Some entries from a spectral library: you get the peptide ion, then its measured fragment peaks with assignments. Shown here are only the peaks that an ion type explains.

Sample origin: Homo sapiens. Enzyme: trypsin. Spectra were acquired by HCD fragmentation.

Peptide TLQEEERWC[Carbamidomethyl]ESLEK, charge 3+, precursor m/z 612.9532
101.071  33.2 immonium Q
102.055  16.8 immonium E
129.102  90.3 y1-H2O
130.086  25.2 y1-NH3
133.043  4.7 immonium C(cam)
147.112  30.1 y1
159.091  9.3 immonium W
187.144  100.0 a2
197.128  8.9 b2-H2O
215.138  15.8 b2
258.144  17.4 y2-H2O
276.154  10.5 y2
476.270  6.9 y4
683.306  4.7 y10(2+)
747.824  4.6 y11(2+)
748.323  6.6 y6-NH3
802.847  4.7 y12-H2O(2+)
803.340  12.4 y12-NH3(2+)
811.854  6.5 y12(2+)
812.350  8.0 y12(2+)+i
Conf.: 0.99

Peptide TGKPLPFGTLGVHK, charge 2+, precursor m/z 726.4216
110.071  8.6 immonium H
120.081  1.7 immonium F
129.102  100.0 y1-H2O
130.086  2.0 y1-NH3
147.112  3.7 y1
159.077  1.6 b2
183.149  8.2 int PL-CO
186.123  19.9 int GK
211.143  5.3 int PL
266.161  3.3 y2-H2O
269.160  4.0 b3-H2O
284.171  7.3 y2
287.171  13.2 b3
339.238  1.8 int KPL
384.222  5.5 b4
440.257  3.1 y4
469.315  2.3 a5
478.271  8.1 y9(2+)
497.308  16.3 b5
553.344  2.0 y5
583.340  2.1 y11(2+)
647.389  3.7 y12(2+)
647.887  5.3 y12(2+)+i
653.370  2.0 b13(2+)
711.413  4.2 y7
717.419  2.0 parent-H2O(2+)
717.919  2.9 parent-H2O(2+)+i
858.488  2.2 y8
937.525  4.1 y9-H2O
955.534  33.9 y9
1068.617  3.3 y10
1147.657  4.9 y11-H2O
1165.670  41.6 y11
Conf.: 0.99

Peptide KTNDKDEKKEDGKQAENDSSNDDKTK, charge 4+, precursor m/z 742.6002
129.102  100.0 y1-H2O
130.086  10.5 y1-NH3
147.113  12.9 y1
212.140  5.6 b2-H2O
230.150  17.3 b2
248.160  23.9 y2
331.126  6.1 int TND
345.177  5.0 int DKT
376.255  17.1 y3
447.713  3.8 y8(2+)
459.223  8.6 b4
480.247  6.3 b8(2+)
491.281  14.1 y4
544.296  9.6 b9(2+)
572.626  5.4 b15(3+)
587.323  5.8 b5
653.779  5.6 y12-NH3(2+)
666.332  7.0 b11(2+)
684.339  6.8 b6-H2O
686.331  10.0 b12-NH3(2+)
694.844  8.2 b12(2+)
702.353  10.3 b6
703.344  6.1 y6-NH3
720.363  8.3 y6
738.344  40.4 parent-NH3(4+)
738.593  34.3 parent-NH3(4+)+i
807.383  18.3 y7
818.889  6.8 y15(2+)
831.401  12.6 b7
837.081  7.0 y22(3+)
876.411  5.7 y8-H2O
894.436  27.0 y8
931.921  5.4 y17-H2O(2+)
959.502  9.4 b8
1004.973  8.1 y18(2+)
1009.465  12.1 y9
1087.596  4.8 b9
1105.482  3.8 y10-H2O
1123.516  14.3 y10
Conf.: 0.99

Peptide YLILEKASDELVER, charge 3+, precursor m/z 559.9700
102.056  20.0 immonium E
112.087  4.1 immonium R-NH3
136.076  100.0 immonium Y
158.092  4.1 y1-NH3
175.119  42.2 y1
249.160  42.8 a2
277.155  13.9 b2
304.161  3.8 y2
403.229  5.8 y3
516.316  6.3 y4
523.778  10.3 y9(2+)
579.300  3.9 y10-H2O(2+)
701.377  4.0 y12(2+)
760.389  5.7 y6
847.414  20.8 y7
918.451  30.1 y8
1046.549  9.4 y9
1175.593  8.7 y10
Conf.: 0.90

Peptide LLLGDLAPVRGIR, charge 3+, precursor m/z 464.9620
143.118  1.0 int LG-CO
171.113  2.0 int LG
175.119  7.7 y1
185.128  1.4 int LA
197.129  1.2 int PV
199.180  46.3 a2
227.175  19.7 b2
286.139  6.9 int LGD
340.712  2.8 y6-NH3(2+)
345.225  1.8 y3
349.228  3.6 y6(2+)
357.177  2.4 int GDLA
384.745  3.5 y7(2+)
441.287  31.0 y8(2+)
498.802  4.4 y9(2+)
527.312  47.5 y10(2+)
574.847  1.4 y11-H2O(2+)
583.854  100.0 y11(2+)
640.395  15.6 y12(2+)
680.420  10.1 y6-NH3
697.447  2.5 y6
751.459  3.8 y7-NH3
1036.589  1.4 y10-NH3
Conf.: 0.99